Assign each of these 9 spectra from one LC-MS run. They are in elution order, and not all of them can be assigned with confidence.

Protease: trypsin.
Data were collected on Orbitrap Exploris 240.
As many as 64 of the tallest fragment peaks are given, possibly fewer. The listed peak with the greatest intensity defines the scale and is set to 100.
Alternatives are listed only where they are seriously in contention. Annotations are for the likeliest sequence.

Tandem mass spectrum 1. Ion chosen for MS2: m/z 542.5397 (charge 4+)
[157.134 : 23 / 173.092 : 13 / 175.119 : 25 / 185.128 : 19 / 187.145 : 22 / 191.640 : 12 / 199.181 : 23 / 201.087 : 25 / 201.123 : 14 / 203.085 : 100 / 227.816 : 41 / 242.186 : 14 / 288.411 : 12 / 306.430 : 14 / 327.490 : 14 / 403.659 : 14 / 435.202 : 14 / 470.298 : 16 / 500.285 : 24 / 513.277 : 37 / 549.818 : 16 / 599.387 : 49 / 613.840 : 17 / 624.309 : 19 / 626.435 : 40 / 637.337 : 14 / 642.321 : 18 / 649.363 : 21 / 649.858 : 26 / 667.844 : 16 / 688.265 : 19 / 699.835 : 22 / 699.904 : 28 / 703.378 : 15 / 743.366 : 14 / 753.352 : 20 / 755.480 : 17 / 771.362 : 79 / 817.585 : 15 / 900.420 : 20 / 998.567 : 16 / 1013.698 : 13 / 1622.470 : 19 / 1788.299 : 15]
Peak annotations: 175.119 [y1] | 513.277 [b4] | 613.840 [y10²⁺] | 624.309 [b5-H2O] | 626.435 [y5] | 642.321 [b5] | 649.363 [y11²⁺] | 743.366 [a6] | 753.352 [b6-H2O] | 755.480 [y6] | 771.362 [b6] | 998.567 [y8]
Rank 1: RLNEEEVAEVNEEPKLIR
How sure: confident, 99%
Monoisotopic mass: 2166.1281 Da; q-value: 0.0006; Order taken from the database: R1-E4, E9-V10, N11-E12, P14-I17

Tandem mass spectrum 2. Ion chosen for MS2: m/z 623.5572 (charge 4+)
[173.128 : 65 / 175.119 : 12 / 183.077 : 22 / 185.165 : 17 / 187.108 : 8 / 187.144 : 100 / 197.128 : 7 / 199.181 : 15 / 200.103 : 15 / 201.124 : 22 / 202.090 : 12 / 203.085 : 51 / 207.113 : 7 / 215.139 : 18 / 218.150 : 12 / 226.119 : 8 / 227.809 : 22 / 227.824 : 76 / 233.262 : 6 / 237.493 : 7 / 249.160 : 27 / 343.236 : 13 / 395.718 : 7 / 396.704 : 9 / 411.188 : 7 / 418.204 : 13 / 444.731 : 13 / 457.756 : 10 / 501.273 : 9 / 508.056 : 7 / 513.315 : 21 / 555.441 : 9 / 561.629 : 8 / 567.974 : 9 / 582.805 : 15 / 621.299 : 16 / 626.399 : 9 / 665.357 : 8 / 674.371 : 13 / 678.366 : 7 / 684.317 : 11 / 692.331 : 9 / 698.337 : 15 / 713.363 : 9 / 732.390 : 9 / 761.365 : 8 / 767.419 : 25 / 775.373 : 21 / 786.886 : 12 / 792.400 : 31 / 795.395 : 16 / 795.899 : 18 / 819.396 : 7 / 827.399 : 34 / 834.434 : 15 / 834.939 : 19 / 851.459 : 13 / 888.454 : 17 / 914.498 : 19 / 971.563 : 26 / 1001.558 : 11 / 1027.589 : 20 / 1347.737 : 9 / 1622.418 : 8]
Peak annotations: 173.128 [a2] | 175.119 [y1] | 201.124 [b2] | 418.204 [y4] | 444.731 [y8²⁺] | 501.273 [y9²⁺] | 582.805 [y10²⁺] | 698.337 [y18³⁺] | 775.373 [y7] | 888.454 [y8]
Rank 1: SITPHTDFEAEVYILNKDEGGR
How sure: probable, 90%
Monoisotopic mass: 2490.2027 Da; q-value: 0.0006; Order taken from the database: S1-I2, T3-P4, H5-V12, N16-D18, E19-G21

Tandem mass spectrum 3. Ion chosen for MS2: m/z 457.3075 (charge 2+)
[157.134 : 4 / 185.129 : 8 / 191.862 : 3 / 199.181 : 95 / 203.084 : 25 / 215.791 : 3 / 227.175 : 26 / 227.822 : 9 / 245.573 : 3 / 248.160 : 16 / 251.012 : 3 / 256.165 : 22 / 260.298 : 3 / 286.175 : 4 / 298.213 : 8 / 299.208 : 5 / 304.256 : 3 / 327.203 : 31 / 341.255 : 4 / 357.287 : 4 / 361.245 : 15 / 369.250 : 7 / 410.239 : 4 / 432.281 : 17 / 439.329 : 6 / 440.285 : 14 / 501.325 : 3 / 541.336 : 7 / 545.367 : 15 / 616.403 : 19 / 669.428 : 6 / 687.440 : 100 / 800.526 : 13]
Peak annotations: 157.134 [internal LA-CO] | 185.129 [internal LA] | 199.181 [a2] | 227.175 [b2] | 248.160 [y2] | 256.165 [internal LAA] | 286.175 [internal ALT] | 298.213 [b3] | 327.203 [internal AALA] | 341.255 [a4] | 361.245 [y3] | 369.250 [b4] | 432.281 [y4] | 545.367 [y5] | 616.403 [y6] | 669.428 [y7-H2O] | 687.440 [y7] | 800.526 [y8]
Rank 1: LLAALALTK
How sure: confident, 98%
Monoisotopic mass: 912.6008 Da; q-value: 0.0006; Order taken from the database: T8-K9

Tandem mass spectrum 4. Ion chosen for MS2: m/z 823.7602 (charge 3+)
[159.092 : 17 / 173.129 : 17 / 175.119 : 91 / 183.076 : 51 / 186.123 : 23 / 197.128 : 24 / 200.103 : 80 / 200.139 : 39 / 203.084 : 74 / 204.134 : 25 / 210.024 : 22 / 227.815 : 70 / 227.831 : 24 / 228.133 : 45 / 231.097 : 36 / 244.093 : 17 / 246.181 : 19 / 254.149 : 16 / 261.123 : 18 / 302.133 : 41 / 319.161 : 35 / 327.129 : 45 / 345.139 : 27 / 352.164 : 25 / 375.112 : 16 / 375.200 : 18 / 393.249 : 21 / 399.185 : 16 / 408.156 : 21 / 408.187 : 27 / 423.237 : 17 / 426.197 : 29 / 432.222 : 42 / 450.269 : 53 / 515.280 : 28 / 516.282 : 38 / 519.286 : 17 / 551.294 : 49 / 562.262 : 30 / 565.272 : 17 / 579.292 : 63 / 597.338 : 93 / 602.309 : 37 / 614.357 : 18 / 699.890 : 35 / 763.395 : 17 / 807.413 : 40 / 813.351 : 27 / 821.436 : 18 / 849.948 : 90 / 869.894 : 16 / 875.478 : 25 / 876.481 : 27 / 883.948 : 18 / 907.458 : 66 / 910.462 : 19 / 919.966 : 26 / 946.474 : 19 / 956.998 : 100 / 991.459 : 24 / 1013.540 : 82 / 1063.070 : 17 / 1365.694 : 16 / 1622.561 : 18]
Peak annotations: 175.119 [y1] | 244.093 [b2] | 327.129 [b3-H2O] | 345.139 [b3] | 426.197 [b4-H2O] | 699.890 [y12²⁺] | 821.436 [y15²⁺] | 849.948 [y16²⁺] | 907.458 [y17²⁺] | 956.998 [y18²⁺] | 1013.540 [y19²⁺] | 1063.070 [y20²⁺]
Rank 1: ENTVIVDGAGDANQIAERVTQIR
How sure: probable, 90%
Monoisotopic mass: 2468.2619 Da; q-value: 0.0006; Order taken from the database: E1-N2, A9-D11, A12-I22

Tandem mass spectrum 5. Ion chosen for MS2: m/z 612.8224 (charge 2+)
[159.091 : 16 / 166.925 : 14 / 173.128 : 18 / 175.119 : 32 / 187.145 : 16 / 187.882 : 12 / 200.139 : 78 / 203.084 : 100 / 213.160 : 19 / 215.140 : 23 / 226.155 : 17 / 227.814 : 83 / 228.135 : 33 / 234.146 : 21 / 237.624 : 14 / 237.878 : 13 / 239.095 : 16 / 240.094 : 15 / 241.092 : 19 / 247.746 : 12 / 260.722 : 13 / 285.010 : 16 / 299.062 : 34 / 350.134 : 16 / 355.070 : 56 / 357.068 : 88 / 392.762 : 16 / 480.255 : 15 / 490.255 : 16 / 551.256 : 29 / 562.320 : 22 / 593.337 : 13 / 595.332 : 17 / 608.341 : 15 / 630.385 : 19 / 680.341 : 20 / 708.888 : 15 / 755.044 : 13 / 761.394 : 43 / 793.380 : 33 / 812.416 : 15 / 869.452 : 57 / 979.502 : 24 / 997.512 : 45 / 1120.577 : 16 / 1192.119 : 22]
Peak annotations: 200.139 [a2] | 228.135 [b2] | 480.255 [y4] | 490.255 [y8-H2O²⁺] | 593.337 [y5] | 869.452 [y7] | 979.502 [y8-H2O] | 997.512 [y8]
Rank 1: NIQFEIGRTF
How sure: probable, 90%
Monoisotopic mass: 1223.6299 Da; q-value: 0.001; Order taken from the database: N1-I2, F4-E5, G7-F10

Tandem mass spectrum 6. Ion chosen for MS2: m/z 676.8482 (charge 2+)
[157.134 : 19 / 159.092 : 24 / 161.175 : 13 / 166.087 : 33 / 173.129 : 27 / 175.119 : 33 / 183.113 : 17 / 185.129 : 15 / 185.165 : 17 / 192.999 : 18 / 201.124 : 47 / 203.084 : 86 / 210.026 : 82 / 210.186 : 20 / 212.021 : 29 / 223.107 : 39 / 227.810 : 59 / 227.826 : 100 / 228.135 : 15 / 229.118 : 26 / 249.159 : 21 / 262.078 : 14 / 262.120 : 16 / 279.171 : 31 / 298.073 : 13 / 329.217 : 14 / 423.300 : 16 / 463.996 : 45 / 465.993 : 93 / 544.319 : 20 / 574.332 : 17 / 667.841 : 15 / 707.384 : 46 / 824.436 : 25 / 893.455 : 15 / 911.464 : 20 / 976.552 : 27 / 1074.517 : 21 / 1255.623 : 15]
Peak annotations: 166.087 [y1] | 223.107 [a2] | 279.171 [y2] | 667.841 [prec-H2O²⁺] | 824.436 [b8] | 893.455 [b9-H2O] | 911.464 [b9]
Rank 1: SYKAGFGISYLF
How sure: probable, 90%
Monoisotopic mass: 1351.6812 Da; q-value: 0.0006; Order taken from the database: S1-I8

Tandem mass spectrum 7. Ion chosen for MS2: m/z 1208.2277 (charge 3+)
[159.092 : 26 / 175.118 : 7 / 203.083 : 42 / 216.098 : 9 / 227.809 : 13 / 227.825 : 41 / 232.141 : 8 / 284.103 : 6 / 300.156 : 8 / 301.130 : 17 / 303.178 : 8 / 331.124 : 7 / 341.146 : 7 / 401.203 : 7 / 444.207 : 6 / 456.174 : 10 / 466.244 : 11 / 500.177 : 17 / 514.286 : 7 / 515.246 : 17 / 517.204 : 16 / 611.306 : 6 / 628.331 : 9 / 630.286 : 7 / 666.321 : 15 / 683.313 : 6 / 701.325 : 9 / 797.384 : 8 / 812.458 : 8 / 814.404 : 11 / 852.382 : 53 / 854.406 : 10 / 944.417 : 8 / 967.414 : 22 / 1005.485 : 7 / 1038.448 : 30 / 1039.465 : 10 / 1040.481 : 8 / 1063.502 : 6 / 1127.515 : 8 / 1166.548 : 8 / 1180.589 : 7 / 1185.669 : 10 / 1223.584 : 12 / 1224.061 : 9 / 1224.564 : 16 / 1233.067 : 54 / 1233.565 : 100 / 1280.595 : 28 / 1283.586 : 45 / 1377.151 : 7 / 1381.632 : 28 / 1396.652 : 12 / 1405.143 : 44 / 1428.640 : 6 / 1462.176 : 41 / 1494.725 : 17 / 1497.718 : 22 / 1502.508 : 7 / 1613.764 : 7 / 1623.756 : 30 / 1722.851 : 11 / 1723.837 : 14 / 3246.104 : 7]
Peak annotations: 159.092 [Imm-W] | 175.118 [y1] | 216.098 [internal NT] | 232.141 [y2] | 284.103 [b2-NH3] | 300.156 [internal DLA] | 301.130 [b2] | 303.178 [y3] | 331.124 [internal NTD] | 341.146 [internal PNE] | 401.203 [internal TDLA] | 444.207 [internal NTDL] | 456.174 [internal PNED] | 466.244 [y4] | 500.177 [b4-NH3] | 517.204 [b4] | 630.286 [b5] | 666.321 [y6] | 683.313 [b6-H2O] | 701.325 [b6] | 797.384 [b7-NH3] | 814.404 [b7] | 852.382 [y8] | 854.406 [b8-NH3] | 967.414 [y9] | 1005.485 [y19²⁺] | 1038.448 [y10] | 1040.481 [b9-NH3] | 1127.515 [y21²⁺] | 1166.548 [y11] | 1223.584 [y12] | 1224.061 [y23-H2O²⁺] | 1224.564 [y23-NH3²⁺] | 1233.067 [y23²⁺] | 1233.565 [y23²⁺ isotope] | 1280.595 [y13] | 1283.586 [y24²⁺] | 1377.151 [b25-H2O²⁺] | 1381.632 [y14] | 1405.143 [y26²⁺] | 1494.725 [y15] | 1623.756 [y16] | 1722.851 [y17]
Rank 1: WNTDLALGWTPNEDTWVELTGGKADGEAEYAGR
How sure: confident, 99%
Monoisotopic mass: 3621.6648 Da; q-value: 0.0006; Order taken from the database: W1-N2, T3-D4, G8-W9, P11-N12, E13-D14, T15-W16, G26-E27, A28-E29

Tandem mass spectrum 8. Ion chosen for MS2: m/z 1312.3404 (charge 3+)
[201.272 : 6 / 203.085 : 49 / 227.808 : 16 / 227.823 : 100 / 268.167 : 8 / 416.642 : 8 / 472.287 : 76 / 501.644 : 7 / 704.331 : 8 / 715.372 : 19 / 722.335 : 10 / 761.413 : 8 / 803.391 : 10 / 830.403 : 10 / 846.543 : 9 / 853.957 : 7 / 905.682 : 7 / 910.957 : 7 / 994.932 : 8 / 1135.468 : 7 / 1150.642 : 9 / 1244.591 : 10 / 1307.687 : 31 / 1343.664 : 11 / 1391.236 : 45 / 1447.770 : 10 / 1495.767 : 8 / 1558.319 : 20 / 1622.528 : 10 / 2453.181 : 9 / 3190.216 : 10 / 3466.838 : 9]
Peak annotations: 268.167 [internal PGL] | 472.287 [y4] | 704.331 [b7-H2O] | 715.372 [y7] | 722.335 [b7] | 803.391 [b8-H2O] | 830.403 [y8] | 1244.591 [y12] | 1343.664 [y13] | 1391.236 [y28²⁺] | 1447.770 [y29²⁺] | 1495.767 [b30²⁺]
Rank 1: VTTYGAEVGYLPAPGLLLALGVTGYDVKNGDDGADPTVR
How sure: possible, 60%

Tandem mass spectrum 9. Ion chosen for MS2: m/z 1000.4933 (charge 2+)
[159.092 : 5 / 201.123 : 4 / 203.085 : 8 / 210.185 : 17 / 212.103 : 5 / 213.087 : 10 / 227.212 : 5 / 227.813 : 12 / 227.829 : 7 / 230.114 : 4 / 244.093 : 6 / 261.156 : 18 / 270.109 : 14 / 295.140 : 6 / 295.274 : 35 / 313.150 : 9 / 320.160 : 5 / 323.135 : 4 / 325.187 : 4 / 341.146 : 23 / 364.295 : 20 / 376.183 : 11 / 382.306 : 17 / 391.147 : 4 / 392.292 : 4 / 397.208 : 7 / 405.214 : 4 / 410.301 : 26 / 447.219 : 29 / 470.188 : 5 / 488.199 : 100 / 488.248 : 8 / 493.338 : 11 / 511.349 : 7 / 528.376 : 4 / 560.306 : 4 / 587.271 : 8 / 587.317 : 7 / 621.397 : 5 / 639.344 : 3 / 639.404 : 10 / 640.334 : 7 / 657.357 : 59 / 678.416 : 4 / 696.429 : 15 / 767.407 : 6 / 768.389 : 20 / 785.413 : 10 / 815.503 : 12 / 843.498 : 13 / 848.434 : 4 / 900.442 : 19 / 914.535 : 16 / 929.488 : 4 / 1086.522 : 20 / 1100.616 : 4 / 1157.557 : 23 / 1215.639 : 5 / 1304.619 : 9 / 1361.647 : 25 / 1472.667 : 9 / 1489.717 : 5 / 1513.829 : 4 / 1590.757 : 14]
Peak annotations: 159.092 [Imm-W] | 391.147 [y4] | 405.214 [b3] | 470.188 [y5-H2O] | 488.199 [y5] | 488.248 [b4-H2O] | 587.271 [y6] | 587.317 [b5-H2O] | 848.434 [b7] | 929.488 [b8-H2O]
Rank 1: YIQTVWGVGYVFVPDGAE
How sure: probable, 90%
Monoisotopic mass: 1998.9727 Da; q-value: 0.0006; Order taken from the database: Y1-Q3, T4-G7, V8-F12, D15-E18